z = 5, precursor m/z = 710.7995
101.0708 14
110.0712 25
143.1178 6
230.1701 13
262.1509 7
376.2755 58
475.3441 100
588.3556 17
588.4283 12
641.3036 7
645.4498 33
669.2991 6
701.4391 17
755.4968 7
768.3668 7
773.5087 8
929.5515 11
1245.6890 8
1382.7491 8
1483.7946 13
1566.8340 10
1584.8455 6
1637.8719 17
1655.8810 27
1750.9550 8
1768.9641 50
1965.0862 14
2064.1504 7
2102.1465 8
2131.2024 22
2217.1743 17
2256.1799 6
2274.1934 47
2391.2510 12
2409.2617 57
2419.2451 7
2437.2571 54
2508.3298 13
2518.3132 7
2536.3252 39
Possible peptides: {"(tmt)-STGLILDSGATHTTAIPVHDGYVLQQGIVK(tmt)": "99%"}
Formula: C153[13C]8H263N39[15N]2O48; Calculated mass: 3548.9608 Da; Precursor mass error: +0.1 ppm; Matched intensity: 91%; Cleavages seen: 20 of 29; Protein: Actin-like protein 6A (ACTL6A, O96019); Position in protein: 165-194; Species: Homo sapiens; Stretches of unproven order: S1-L4, L6-D7, S8-T11, P17-V18, L24-Q25
Peak annotations: imm. Q (101.0708), imm. H (110.0712), whole tag (230.1701), y1 (376.2755), y2 (475.3441), b4 (588.3556), y3 (588.4283), y4 (645.4498), internal PVHDGY (669.2991), b5 (701.4391), y5 (773.5087), b7 (929.5515), b11 (1245.6890), b12 (1382.7491), b13 (1483.7946), b14-18 (1566.8340), b14 (1584.8455), b15-18 (1637.8719), b15 (1655.8810), b16-18 (1750.9550), b16 (1768.9641), b18 (1965.0862), b19 (2102.1465), b20 (2217.1743), b21-18 (2256.1799), b21 (2274.1934), a22 (2409.2617), b22-18 (2419.2451), b22 (2437.2571), a23 (2508.3298), b23-18 (2518.3132), b23 (2536.3252)

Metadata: This sample is of Homo sapiens origin. Sample conditions: material: esophageal biopsy; multiplexed: Barrett's esophagus, paired adjacent normal and non-Barrett's control biopsies. Proteins were proteolysed with trypsin. MS used: Q Exactive HF-X. Multiply charged fragments may be listed at their singly charged m/z, since the data were charge-deconvoluted.